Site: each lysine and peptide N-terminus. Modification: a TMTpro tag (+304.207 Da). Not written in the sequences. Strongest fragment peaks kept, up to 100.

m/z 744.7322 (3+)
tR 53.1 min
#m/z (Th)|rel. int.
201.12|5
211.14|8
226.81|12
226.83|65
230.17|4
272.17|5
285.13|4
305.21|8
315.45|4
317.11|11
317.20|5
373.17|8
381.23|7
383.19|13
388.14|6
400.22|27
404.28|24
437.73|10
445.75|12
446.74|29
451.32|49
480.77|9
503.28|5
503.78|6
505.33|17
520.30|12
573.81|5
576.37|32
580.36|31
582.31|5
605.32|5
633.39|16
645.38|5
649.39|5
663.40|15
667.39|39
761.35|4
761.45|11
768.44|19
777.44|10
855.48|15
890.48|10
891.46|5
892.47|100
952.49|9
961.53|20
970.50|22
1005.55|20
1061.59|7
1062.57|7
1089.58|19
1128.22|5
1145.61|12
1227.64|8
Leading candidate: VTASNDIGTVDSTSEK
Match confidence: confident, 99%
PTMs: only the fixed ones
Monoisotopic mass: 2231.1778 Da
Intensity explained: 58%
Bonds covered: 14 of 15
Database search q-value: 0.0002
Stretches of unproven order: T9-V10
Peak annotations: b6 (892.47), y1 (451.32), y3 (667.39), b3 (576.37), y2 (580.36), b1 (404.28), y6 (970.50), b7 (1005.55), y4 (768.44), b2 (505.33), b4 (663.40), y5 (855.48), b9-18 (1145.61), int(SND) (317.11), b5 (777.44), y6-18 (952.49), intact tag (305.21), y9 (1227.64), int(GTVD) (373.17), b8 (1062.57), int(ASND) (388.14), b4-18 (645.38), int(TV) (201.12), y3-18 (649.39), y9-18^2 (605.32)

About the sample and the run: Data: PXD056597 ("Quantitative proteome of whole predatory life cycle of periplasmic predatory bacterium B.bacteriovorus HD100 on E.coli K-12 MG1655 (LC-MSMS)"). The specimen is from Bdellovibrio bacteriovorus HD100. Proteolysis was carried out with trypsin. The spectra were recorded on Orbitrap Fusion Lumos.